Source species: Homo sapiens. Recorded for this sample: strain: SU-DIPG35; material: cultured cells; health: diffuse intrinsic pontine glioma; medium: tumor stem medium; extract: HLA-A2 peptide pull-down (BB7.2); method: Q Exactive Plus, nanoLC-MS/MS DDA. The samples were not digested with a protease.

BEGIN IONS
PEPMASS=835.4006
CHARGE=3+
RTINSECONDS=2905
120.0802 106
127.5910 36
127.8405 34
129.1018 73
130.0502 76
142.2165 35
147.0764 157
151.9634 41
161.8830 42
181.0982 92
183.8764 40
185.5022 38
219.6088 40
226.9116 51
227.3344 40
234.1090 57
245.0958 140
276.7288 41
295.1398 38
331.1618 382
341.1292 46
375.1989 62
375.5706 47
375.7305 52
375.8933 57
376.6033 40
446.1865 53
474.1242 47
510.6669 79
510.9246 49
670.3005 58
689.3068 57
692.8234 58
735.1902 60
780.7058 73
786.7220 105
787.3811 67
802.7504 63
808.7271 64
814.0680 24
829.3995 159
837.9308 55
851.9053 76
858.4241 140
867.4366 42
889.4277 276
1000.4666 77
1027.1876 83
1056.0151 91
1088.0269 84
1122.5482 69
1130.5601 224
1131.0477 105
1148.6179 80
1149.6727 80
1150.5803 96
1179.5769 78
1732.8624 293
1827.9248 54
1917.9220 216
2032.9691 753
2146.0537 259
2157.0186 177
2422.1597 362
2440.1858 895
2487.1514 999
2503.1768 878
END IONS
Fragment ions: 147.0764 [y1]; 234.1090 [y2]; 331.1618 [y3]; 446.1865 [y4]; 689.3068 [y6]; 889.4277 [y8]; 1130.5601 [y10]; 1732.8624 [y15]; 2032.9691 [y18]; 2146.0537 [y19]; 245.0958 [b2]; 851.9053 [b15++]; 130.0502 [y1-NH3]; 1000.4666 [y9-NH3]; 858.4241 [y15-NH3++]; 181.0982 [b2-CH4SO]; 295.1398 [b3-CH4SO]; 341.1292 [b3-H2O]; 2157.0186 [b19-NH3]; 814.0680 [p-CH4SO+++]; 829.3995 [p-H2O+++]; 120.0802 [imm F]
Putative IDs:
1. M[+15.9949]PNLNADQRNGFIQSLKDDPSQ: 99%
PTMs: oxidation on M1
Calculated monoisotopic mass: 2503.1762 Da
Precursor error: +1.5 ppm
Matched intensity: 39%
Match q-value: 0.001
Order not shown by the fragments: M1-P2, N5-D7, Q8-F12, I13-Q14, K17-D18